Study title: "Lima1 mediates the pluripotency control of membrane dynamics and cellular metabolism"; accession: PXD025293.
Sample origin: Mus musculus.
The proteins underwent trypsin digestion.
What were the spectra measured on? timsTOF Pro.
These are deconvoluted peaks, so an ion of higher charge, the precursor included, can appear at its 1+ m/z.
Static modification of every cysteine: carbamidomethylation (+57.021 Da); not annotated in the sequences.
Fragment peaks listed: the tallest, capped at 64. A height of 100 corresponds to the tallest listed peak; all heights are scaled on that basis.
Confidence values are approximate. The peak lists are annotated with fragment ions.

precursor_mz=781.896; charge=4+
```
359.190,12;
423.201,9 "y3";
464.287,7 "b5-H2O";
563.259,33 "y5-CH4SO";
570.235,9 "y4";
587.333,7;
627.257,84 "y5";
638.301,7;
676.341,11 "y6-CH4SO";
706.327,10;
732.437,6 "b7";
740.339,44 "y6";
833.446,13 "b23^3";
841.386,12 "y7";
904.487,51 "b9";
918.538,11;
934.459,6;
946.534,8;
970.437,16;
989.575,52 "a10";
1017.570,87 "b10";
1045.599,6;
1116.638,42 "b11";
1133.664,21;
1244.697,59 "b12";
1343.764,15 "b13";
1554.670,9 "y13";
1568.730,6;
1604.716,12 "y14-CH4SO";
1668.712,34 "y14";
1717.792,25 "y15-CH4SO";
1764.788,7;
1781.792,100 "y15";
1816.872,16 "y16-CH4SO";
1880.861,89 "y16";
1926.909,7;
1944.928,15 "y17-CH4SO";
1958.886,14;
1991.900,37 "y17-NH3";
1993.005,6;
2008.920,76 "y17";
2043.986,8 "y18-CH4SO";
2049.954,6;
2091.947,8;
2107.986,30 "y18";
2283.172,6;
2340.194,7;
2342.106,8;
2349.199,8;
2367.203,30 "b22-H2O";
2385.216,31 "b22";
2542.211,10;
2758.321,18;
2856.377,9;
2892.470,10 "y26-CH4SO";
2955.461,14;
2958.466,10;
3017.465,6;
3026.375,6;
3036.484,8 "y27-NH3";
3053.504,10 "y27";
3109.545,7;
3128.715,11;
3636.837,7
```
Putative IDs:
1) APVTLHLDGIVQVLNCHLSDTTIGM[+15.9949]M[+15.9949]TR	0.99
Formula: C132H222N38O43S3
Bond coverage: 14 of 27
Species: Mus musculus